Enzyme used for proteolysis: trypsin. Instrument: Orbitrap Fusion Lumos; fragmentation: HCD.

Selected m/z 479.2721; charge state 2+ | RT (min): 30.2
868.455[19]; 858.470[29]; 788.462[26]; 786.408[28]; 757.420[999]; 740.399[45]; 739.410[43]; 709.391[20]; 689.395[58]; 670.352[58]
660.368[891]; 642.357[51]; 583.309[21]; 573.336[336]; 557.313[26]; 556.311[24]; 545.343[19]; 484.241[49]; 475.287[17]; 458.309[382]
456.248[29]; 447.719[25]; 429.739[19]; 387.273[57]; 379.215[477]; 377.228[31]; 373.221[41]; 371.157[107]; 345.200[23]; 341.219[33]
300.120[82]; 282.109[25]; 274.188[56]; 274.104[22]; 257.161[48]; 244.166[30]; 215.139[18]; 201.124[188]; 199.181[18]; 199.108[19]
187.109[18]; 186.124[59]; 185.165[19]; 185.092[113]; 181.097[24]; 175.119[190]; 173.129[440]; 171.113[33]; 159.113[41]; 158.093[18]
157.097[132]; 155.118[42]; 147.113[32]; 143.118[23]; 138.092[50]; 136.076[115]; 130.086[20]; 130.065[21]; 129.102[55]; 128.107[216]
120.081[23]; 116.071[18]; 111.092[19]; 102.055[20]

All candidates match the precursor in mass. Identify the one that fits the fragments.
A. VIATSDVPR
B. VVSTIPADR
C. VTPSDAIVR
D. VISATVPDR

C
Per candidate, the matched b and y ions number 3 for A, 3 for B, 11 for C and 3 for D.

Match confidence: 99%
Matched peaks: 157.097 internal PS-CO; 158.093 y1-NH3; 171.113 internal TP-CO; 173.129 a2; 175.119 y1; 181.097 internal TP-H2O; 185.092 internal PS; 199.108 internal TP; 201.124 b2; 257.161 y2-NH3; 274.104 internal SDA; 274.188 y2; 282.109 internal PSD-H2O; 300.120 internal PSD; 371.157 internal PSDA; 379.215 y7++; 387.273 y3; 429.739 y8++; 458.309 y4; 484.241 internal PSDAI; 556.311 y5-NH3; 573.336 y5; 583.309 internal PSDAIV; 642.357 y6-H2O; 660.368 y6; 739.410 y7-H2O; 740.399 y7-NH3; 757.420 y7; 858.470 y8